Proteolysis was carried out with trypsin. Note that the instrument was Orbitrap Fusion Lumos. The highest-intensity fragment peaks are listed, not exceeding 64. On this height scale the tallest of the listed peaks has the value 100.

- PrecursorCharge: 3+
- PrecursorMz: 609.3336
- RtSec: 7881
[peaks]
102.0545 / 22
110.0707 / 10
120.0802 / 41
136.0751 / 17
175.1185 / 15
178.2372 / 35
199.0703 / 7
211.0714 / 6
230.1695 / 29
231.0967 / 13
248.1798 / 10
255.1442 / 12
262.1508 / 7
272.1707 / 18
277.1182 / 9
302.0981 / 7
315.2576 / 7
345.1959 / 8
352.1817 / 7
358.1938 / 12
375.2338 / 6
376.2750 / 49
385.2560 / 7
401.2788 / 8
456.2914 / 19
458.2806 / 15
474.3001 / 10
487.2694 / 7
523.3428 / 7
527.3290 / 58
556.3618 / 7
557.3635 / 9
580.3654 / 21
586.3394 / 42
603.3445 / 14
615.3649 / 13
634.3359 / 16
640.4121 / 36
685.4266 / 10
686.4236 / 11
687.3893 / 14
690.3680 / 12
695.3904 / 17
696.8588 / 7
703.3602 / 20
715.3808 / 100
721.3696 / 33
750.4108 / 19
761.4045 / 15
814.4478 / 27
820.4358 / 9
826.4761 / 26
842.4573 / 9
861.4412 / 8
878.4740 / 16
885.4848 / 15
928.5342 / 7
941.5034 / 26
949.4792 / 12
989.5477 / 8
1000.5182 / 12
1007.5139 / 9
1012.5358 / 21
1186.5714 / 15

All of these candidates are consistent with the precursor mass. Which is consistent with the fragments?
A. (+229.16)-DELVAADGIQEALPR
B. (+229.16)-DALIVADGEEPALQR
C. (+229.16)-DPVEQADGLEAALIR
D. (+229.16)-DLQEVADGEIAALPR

D
Matched fragment ions of the b and y series: 7 for A, 2 for B, 2 for C and 17 for D.

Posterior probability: 99%
Ion assignments: {"imm. E": 102.0545, "y1": 175.1185, "whole tag": 230.1695, "y2-NH3": 255.1442, "y2": 272.1707, "DGE internal": 302.0981, "b1": 345.1959, "y3": 385.2560, "y4": 456.2914, "b2": 458.2806, "y5": 527.3290, "b3": 586.3394, "y6": 640.4121, "a4": 687.3893, "b4": 715.3808, "b5": 814.4478, "y8": 826.4761, "b6": 885.4848, "y9": 941.5034, "b7": 1000.5182, "y10": 1012.5358, "b9": 1186.5714}